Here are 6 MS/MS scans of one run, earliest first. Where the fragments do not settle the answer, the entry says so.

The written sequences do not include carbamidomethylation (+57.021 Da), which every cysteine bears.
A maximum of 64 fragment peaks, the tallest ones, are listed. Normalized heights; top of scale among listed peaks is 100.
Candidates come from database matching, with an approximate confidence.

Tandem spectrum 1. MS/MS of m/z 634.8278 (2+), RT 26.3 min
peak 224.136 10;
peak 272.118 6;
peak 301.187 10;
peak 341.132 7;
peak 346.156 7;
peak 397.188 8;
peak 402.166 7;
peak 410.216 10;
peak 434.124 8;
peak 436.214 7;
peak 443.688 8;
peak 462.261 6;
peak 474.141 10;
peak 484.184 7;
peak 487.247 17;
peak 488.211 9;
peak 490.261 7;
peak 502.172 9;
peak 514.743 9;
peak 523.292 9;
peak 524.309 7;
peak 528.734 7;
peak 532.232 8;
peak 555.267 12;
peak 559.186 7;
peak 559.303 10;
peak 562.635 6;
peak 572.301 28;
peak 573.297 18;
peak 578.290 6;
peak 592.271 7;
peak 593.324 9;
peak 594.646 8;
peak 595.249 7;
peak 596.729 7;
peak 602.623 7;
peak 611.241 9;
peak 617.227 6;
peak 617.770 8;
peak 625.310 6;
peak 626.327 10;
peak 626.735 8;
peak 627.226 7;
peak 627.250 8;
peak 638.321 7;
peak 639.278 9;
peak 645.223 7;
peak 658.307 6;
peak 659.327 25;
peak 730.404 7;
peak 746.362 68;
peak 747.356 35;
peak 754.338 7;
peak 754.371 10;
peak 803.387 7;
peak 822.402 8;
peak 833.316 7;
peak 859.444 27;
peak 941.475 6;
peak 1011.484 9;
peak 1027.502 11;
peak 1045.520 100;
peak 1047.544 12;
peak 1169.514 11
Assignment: no peptide assigned
Observed mass: 1267.641 Da

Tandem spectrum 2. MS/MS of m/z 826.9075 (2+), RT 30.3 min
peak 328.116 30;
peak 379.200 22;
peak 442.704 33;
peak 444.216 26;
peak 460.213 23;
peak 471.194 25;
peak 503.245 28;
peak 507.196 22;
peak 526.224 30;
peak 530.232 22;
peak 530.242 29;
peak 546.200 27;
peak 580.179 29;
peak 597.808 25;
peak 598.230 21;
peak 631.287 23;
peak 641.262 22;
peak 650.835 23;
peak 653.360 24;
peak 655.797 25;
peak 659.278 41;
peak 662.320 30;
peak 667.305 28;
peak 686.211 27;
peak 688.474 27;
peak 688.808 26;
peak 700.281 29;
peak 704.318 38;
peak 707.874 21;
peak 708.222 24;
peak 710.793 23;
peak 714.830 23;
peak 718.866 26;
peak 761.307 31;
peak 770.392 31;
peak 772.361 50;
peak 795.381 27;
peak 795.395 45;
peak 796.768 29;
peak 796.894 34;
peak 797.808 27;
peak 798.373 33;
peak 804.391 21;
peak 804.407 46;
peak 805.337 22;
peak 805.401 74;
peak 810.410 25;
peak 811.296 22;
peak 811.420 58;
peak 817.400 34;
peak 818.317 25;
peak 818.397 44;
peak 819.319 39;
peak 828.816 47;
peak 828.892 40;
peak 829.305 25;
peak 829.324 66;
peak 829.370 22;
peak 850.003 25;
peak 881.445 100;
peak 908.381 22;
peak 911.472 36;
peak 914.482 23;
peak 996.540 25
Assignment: SELEAELAEQQHLR
Estimated confidence: favoured
Observed mass: 1651.800 Da
What each peak is:
810.41  y(6)
881.45  y(7)
597.81  y(10)++
662.32  y(11)++
718.87  y(12)++
530.24  b(5)
659.28  b(6)
772.36  b(7)
641.26  b(6)-H2O
631.29  a(6)
818.40  precursor-NH3++

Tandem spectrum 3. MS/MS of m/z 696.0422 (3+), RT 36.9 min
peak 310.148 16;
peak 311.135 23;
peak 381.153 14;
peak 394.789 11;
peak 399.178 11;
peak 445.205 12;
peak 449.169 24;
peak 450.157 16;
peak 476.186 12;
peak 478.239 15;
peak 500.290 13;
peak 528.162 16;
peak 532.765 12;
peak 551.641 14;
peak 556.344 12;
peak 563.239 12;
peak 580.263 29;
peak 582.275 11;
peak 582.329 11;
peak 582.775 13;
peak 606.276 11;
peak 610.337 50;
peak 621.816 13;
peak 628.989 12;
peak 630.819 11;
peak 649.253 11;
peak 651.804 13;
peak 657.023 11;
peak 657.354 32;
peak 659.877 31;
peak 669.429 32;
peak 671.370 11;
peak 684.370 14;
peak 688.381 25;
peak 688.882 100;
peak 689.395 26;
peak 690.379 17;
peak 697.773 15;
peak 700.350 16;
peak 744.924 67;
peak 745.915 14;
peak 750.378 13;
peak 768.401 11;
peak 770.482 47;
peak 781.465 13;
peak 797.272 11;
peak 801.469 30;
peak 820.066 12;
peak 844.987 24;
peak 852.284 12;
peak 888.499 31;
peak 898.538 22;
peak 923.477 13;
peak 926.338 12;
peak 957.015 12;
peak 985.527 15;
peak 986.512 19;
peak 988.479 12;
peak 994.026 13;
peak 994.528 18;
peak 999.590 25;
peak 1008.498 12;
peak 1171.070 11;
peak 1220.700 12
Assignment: VN(-nh3)NSSLIGVGYTQTLRPGVK
Estimated confidence: outside chance
Alternatives: VNN(-nh3)SSLIGVGYTQTLRPGVK (outside chance)
Localization is not certain.
Observed mass: 2085.105 Da
What each peak is (top candidate):
556.34  y(5)
669.43  y(6)
770.48  y(7)
898.54  y(8)
999.59  y(9)
500.29  y(9)++
610.34  y(11)++
659.88  y(12)++
688.38  y(13)++
744.92  y(14)++
801.47  y(15)++
844.99  y(16)++
888.50  y(17)++
994.03  y(19)++
311.14  b(3)
985.53  y(19)-NH3++
580.26  b(6)-H2O
750.38  b(8)-H2O
690.38  precursor-NH3+++
994.53  y(19)++ M+1

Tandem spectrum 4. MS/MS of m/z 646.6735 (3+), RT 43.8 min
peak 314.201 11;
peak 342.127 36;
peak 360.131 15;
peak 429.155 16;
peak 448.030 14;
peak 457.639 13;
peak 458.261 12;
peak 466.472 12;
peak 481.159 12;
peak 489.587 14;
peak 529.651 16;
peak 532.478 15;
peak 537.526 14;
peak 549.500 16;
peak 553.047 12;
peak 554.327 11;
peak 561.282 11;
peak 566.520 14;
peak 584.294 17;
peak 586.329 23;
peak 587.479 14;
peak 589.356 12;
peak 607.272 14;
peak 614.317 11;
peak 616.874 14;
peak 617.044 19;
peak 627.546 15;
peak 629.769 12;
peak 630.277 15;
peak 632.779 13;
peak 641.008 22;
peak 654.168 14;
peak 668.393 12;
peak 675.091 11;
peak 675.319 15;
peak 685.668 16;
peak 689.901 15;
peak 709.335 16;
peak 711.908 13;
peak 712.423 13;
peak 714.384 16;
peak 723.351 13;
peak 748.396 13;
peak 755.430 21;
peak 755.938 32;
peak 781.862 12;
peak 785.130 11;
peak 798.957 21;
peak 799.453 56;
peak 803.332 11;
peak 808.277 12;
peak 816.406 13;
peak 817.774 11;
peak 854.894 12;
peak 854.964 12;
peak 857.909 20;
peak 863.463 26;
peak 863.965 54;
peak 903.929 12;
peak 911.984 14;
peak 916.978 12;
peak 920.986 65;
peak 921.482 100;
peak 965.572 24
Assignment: PDESSSTLRPPTTLPALR
Estimated confidence: favoured
Observed mass: 1936.999 Da
What each peak is:
965.57  y(9)
668.39  y(12)++
711.91  y(13)++
755.43  y(14)++
798.96  y(15)++
863.46  y(16)++
920.99  y(17)++
342.13  b(3)
429.16  b(4)
584.29  b(11)++
854.96  y(16)-NH3++
911.98  y(17)-H2O++
641.01  precursor-NH3+++
755.94  y(14)++ M+1
921.48  y(17)++ M+1

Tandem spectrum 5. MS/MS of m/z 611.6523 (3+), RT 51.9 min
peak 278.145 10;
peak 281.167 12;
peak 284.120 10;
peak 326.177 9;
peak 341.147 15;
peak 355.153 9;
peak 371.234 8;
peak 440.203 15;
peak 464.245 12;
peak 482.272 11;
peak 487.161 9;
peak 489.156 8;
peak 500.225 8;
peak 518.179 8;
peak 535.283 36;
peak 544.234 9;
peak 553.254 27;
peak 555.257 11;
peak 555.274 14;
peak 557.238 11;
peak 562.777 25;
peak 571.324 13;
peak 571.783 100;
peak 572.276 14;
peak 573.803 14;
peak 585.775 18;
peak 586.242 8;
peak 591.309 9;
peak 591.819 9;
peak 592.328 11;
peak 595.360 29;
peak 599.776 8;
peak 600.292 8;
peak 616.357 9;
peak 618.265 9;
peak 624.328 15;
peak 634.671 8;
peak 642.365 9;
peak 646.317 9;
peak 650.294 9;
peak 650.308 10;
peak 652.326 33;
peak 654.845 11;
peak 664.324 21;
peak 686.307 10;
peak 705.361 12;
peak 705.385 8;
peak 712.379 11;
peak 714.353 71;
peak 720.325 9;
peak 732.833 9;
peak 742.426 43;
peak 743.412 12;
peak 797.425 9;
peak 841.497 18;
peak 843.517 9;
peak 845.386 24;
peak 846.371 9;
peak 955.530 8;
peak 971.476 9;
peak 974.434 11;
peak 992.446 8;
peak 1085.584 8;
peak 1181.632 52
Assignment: PTAGPEVPENVFLHLGR
Estimated confidence: probable
Modifications: none | Mass error: -12.5 ppm | Observed mass: 1831.935 Da
What each peak is:
482.27  y(4)
595.36  y(5)
742.43  y(6)
841.50  y(7)
955.53  y(8)
1181.63  y(10)
591.31  y(10)++
705.39  y(12)++
553.25  b(6)
652.33  b(7)
992.45  b(10)
974.43  b(10)-H2O
624.33  a(7)
284.12  int. GPE

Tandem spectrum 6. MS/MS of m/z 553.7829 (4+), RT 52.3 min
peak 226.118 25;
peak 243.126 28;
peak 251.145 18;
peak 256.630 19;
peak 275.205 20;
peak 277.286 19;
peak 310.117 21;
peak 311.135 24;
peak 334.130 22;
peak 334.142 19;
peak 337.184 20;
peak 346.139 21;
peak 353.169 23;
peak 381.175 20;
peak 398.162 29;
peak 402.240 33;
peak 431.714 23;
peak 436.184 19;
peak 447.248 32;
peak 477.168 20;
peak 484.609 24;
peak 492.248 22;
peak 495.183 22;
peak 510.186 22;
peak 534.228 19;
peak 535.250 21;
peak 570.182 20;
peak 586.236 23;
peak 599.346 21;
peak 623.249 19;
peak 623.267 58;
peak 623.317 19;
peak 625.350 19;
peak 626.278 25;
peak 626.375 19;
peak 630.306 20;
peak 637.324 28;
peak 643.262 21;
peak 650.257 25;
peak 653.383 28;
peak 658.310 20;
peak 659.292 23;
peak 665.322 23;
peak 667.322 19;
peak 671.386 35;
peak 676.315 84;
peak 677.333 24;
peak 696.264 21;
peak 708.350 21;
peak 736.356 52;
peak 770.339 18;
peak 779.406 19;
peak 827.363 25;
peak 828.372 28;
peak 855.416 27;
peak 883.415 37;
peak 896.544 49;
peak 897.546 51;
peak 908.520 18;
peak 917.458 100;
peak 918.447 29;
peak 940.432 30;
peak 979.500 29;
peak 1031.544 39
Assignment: LEGFAN(deam)GHLEILGAINDGDKK
Estimated confidence: favoured
Observed mass: 2211.102 Da
What each peak is:
275.21  y(2)
447.25  y(4)
676.32  y(6)
226.12  y(6)+++
917.46  y(9)
827.36  b(8)
940.43  b(9)
535.25  b(10)++
658.31  y(6)-H2O
659.29  y(6)-NH3

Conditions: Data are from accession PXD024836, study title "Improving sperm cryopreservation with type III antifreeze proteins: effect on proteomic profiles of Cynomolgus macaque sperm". Experimental condition: organism: Macaca fascicularis; material: sperm. Cleaved with trypsin. Source instrument: timsTOF Pro.